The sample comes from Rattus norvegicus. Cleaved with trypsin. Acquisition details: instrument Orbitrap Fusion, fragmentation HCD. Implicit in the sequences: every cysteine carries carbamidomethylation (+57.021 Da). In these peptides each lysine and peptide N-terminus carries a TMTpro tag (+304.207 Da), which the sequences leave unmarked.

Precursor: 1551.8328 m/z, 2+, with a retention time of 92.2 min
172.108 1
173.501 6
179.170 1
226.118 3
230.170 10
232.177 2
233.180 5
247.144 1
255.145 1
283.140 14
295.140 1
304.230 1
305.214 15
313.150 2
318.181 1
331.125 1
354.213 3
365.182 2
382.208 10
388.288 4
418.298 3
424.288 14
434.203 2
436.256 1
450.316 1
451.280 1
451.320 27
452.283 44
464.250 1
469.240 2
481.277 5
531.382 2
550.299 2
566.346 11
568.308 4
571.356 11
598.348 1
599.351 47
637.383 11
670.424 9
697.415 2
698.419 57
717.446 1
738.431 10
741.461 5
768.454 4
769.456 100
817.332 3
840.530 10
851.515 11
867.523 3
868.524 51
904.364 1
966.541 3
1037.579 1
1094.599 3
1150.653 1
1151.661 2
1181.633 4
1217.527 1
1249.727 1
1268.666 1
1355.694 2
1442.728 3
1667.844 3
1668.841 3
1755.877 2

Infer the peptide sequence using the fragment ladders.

Since the precursor at m/z 1551.8328 has charge 2+, its neutral mass is 3101.651 Da.

y ladder as read from the C-terminus, with water plus a proton (19.018) as the base:
y1 451.320: +432.302 = K(+304.21)
y2 566.346: +115.026 = D
y3 637.383: +71.037 = A
y4 738.431: +101.048 = T
y5 851.515: +113.084 = L/I
y6 966.541: +115.026 = D
y7 1037.579: +71.038 = A
y8 1094.599: +57.020 = G
y9 1181.633: +87.034 = S
y10 1268.666: +87.033 = S
y11 1355.694: +87.028 = S
y12 1442.728: +87.034 = S
y14 1667.844: +225.116 = a gap consistent with P + Q
Last y ion to MH+: 1434.81 = a gap that this step does not resolve

b ladder (N-terminus first), start = proton (1.007):
b1 452.283: +451.276 = F with the terminal +304.21
b2 599.351: +147.068 = F
b3 698.419: +99.068 = V
b4 769.456: +71.037 = A
b5 868.524: +99.068 = V
b(n) 1150.653: +282.129 = a gap that this step does not resolve
b(n) 1249.727: +99.074 = V

Joining the ladders at b 1249.727 and y 1667.844: 186.09 = a gap consistent with W, or S + V

Partial sequence: FFVAV(282.129 Da)V(186.09 Da)(225.116 Da)SSSSGADLTADK. L = Leu or Ile.

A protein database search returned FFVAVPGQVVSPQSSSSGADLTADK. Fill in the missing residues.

282.129 Da is PGQ, whose residues add up to 282.133.
186.09 Da is VS, whose residues add up to 186.100.
225.116 Da is PQ, whose residues add up to 225.111.
Total: 3101.653 Da calculated, 3101.651 Da from the precursor.

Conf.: 0.99
Peak annotations: 226.118 (int PQ), 247.144 (int FV), 283.140 (int PGQ), 295.140 (int SPQ-H2O), 305.214 (whole tag), 313.150 (int SPQ), 318.181 (int FVA), 331.125 (int SGAD), 382.208 (int VPGQ), 424.288 (a1), 451.320 (y1), 452.283 (b1), 481.277 (int PGQVV), 566.346 (y2), 568.308 (int PGQVVS), 571.356 (a2), 599.351 (b2), 637.383 (y3), 670.424 (a3), 698.419 (b3), 738.431 (y4), 741.461 (a4), 769.456 (b4), 840.530 (a5), 851.515 (y5), 868.524 (b5), 966.541 (y6), 1037.579 (y7), 1094.599 (y8), 1150.653 (b8), 1151.661 (b8 13C), 1181.633 (y9), 1249.727 (b9), 1268.666 (y10), 1355.694 (y11), 1442.728 (y12), 1667.844 (y14), 1668.841 (y14 13C)